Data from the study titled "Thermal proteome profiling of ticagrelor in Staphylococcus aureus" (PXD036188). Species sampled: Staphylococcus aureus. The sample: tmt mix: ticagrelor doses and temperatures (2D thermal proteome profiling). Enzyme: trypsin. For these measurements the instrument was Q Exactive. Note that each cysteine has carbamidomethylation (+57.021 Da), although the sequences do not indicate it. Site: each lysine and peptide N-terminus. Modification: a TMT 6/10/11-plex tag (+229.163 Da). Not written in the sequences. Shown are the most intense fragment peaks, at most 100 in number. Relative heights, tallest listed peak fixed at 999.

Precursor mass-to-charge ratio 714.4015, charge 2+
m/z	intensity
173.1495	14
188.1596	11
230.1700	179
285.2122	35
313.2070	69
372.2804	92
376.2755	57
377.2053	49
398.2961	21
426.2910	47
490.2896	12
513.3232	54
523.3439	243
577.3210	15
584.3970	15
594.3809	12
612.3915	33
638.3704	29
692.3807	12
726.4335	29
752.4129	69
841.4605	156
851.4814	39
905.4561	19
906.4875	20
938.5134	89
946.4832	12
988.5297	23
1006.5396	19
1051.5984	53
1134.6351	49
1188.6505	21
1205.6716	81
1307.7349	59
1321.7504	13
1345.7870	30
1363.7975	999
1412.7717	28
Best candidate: M(ox)ISVNDFK (prob. 99%)
Calculated monoisotopic mass: 1426.7896 Da; Precursor error: -0.8 ppm; Matched intensity: 43%; Bonds covered: 7 of 7; Protein match: Elongation factor P (efp, P64038); Position in protein: 1-8; Precursor neutral mass: 1426.788 Da; Residues the ladder does not order: none
What each peak is:
ion	m/z
tag ion	230.1700
y(1)+	376.2755
b(1)+	377.2053
b(2)-CH4SO+	426.2910
b(2)+	490.2896
b(3)-CH4SO+	513.3232
y(2)+	523.3439
b(3)+	577.3210
b(4)-CH4SO+	612.3915
y(3)+	638.3704
b(5)-CH4SO+	726.4335
y(4)+	752.4129
b(6)-CH4SO+	841.4605
y(5)+	851.4814
b(6)+	905.4561
y(6)+	938.5134
b(7)-CH4SO+	988.5297
y(7)+	1051.5984